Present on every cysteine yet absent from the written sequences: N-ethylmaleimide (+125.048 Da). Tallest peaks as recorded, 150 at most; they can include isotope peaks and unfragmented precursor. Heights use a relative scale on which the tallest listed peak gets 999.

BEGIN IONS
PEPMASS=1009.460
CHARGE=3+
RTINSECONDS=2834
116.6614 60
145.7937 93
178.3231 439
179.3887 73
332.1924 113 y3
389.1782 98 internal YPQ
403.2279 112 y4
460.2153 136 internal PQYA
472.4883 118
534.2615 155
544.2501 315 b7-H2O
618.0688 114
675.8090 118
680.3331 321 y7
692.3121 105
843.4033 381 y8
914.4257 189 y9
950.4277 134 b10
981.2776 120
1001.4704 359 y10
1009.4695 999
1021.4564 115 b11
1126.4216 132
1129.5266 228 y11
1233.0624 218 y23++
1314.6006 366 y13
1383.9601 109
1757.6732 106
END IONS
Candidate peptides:
1. GVGAGGYPQYASYGQQQGQQSAYGGYANAK - 90%
Elemental formula: C132H188N38O45 | Explained intensity: 53% | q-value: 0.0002 | Observed mass: 3025.358 Da | Stretches of unproven order: G1-Y7, P8-Y10, S12-Q17, G18-Q19, G24-Y26, N28-K30

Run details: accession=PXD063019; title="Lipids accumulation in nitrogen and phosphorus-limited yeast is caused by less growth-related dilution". The study covers Yarrowia lipolytica and Rhodotorula toruloides. The sample: strain: IFO0880; material: cells; method: label-free data-dependent acquisition, Orbitrap Fusion Lumos. The peptides come from proteins digested with trypsin. Ions fragmented via HCD.